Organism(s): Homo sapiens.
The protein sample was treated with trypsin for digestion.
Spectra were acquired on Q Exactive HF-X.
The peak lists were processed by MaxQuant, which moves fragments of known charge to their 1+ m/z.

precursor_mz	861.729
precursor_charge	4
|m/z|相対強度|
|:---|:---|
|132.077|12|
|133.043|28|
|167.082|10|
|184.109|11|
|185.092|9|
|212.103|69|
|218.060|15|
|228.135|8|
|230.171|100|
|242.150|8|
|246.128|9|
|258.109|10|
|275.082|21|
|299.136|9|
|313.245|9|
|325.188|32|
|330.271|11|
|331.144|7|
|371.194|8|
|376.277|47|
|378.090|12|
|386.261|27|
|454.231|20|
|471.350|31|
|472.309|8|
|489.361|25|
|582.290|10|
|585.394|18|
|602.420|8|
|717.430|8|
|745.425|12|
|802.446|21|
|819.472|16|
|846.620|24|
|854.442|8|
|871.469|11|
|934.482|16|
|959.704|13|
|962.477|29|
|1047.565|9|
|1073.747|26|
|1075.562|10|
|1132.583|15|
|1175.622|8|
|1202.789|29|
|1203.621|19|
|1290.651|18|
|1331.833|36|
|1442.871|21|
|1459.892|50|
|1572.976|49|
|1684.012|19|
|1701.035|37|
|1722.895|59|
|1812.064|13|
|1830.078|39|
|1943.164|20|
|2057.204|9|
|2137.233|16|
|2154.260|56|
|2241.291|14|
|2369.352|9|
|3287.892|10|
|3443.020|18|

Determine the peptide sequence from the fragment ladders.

The uncharged mass of the precursor at m/z 861.729 (4+) is 3442.887 Da.

y series, C-terminal residue first, counted from water plus a proton (19.018):
y1 376.277: +357.259 = K(+229.16)
y2 489.361: +113.084 = L/I
y3 846.620: +357.259 = K(+229.16)
y4 959.704: +113.084 = L/I
y5 1073.747: +114.043 = N
y6 1202.789: +129.042 = E
y7 1331.833: +129.044 = E
y8 1459.892: +128.059 = Q
y9 1572.976: +113.084 = L/I
y10 1701.035: +128.059 = Q
y11 1830.078: +129.043 = E
y12 1943.164: +113.086 = L/I
y13 2057.204: +114.040 = N
y14 2154.260: +97.056 = P
y15 2241.291: +87.031 = S
y ion 2369.352: +128.061 = a gap that fits Q, or A + G (order open)
Spacing between the final y ion and MH+: 1074.54 = a stretch of undetermined residues

b series, N-terminal end first, starting from the mass of a proton (1.007):
b2 471.350: +470.343 = a gap that fits K(+229.16) + L/I (order open)
b3 585.394: +114.044 = N
b4 745.425: +160.031 = C(+57.02)
b5 802.446: +57.021 = G
b6 962.477: +160.031 = C(+57.02)
b7 1075.562: +113.085 = L/I
b8 1132.583: +57.021 = G
b9 1203.621: +71.038 = A
b10 1290.651: +87.030 = S

Putting the steps together: [gap 470.343]NC[Carbamidomethyl]GC[Carbamidomethyl]LGASPNLEQLQEENLK[TMT6plex]LK[TMT6plex]. This is not a full sequence. Each L may be isoleucine.

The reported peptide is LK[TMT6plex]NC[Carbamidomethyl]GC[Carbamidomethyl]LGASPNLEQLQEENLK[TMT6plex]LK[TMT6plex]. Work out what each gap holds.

470.343: LK[TMT6plex], 470.342 by calculation
Its calculated mass is 3442.888 Da, and the precursor gives 3442.887.

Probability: 98%
Fragment ions: 376.28 = y1, 489.36 = y2, 846.62 = y3, 959.70 = y4, 1073.75 = y5, 1202.79 = y6, 1331.83 = y7, 1459.89 = y8, 1572.98 = y9, 1701.04 = y10, 1830.08 = y11, 1943.16 = y12, 2057.20 = y13, 2154.26 = y14, 2241.29 = y15, 2369.35 = y17, 471.35 = b2, 585.39 = b3, 745.43 = b4, 802.45 = b5, 962.48 = b6, 1075.56 = b7, 1132.58 = b8, 1203.62 = b9, 1290.65 = b10, 1442.87 = y8-NH3, 1684.01 = y10-NH3, 1812.06 = y11-H2O, 2137.23 = y14-NH3, 717.43 = a4, 934.48 = a6, 1047.57 = a7, 1175.62 = a9, 167.08 = internal-SP-H2O, 184.11 = internal-PN-CO, 185.09 = internal-SP, 212.10 = internal-PN, 218.06 = internal-C[Carbamidomethyl]G, 228.14 = internal-NL, 242.15 = internal-QL, 258.11 = internal-EQ, 275.08 = internal-NC[Carbamidomethyl], 299.14 = internal-SPN, 325.19 = internal-PNL, 331.14 = internal-GC[Carbamidomethyl]L, 371.19 = internal-LEQ, 378.09 = internal-C[Carbamidomethyl]GC[Carbamidomethyl], 454.23 = internal-PNLE, 472.31 = internal-K[TMT6plex]N, 582.29 = internal-PNLEQ, 133.04 = imm(C(cam)), 230.17 = tag ion